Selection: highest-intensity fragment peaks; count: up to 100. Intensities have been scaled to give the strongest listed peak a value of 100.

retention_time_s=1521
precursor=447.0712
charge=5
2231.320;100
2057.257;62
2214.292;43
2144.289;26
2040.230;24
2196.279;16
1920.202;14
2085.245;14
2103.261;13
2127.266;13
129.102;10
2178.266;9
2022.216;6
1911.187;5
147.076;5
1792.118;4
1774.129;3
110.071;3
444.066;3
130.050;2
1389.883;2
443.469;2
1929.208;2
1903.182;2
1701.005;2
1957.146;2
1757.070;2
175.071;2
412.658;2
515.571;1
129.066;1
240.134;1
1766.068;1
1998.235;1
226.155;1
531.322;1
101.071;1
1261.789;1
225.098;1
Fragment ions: 147.076: y1 +Q; 531.322: y4 +KQK; 1792.118: y14; 1920.202: y15 +K; 2057.257: y16 +H; 2144.289: y17 +S; 175.071: b2 +SS; 1701.005: b14; 1957.146: b16 +KQ; 2085.245: b17 +K; 129.066: y1-18; 130.050: y1-17; 1903.182: y15-17; 2040.230: y16-17; 2127.266: y17-17; 443.469: precursor-18^5+; 2231.320: precursor; 225.098: int SH; 101.071: Imm-Q; 110.071: Imm-H
Match: SSHKTFRIKRFLAKKQKQ, 0.90
Modified residues: none
Precursor error: +1.0 ppm
Explained intensity: 70%
Cleavages seen: 7 of 17
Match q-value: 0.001
Order not shown by the fragments: T5-K14, K15-Q16

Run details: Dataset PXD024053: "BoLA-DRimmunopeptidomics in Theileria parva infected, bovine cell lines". Origin (species): Bos taurus. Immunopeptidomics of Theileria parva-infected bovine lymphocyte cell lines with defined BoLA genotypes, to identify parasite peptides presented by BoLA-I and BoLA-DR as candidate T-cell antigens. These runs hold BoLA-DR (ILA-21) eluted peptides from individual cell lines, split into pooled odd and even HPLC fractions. Cell lysis, BoLA-I depletion then BoLA-DR immunoaffinity capture (ILA-21), acid elution, RP-HPLC fractionation with odd/even pooling; nanoLC-MS/MS on PepMap C18, HCD top20 on Orbitrap Fusion Lumos or Q Exactive HF-X. No protease step here; the peptides were measured undigested.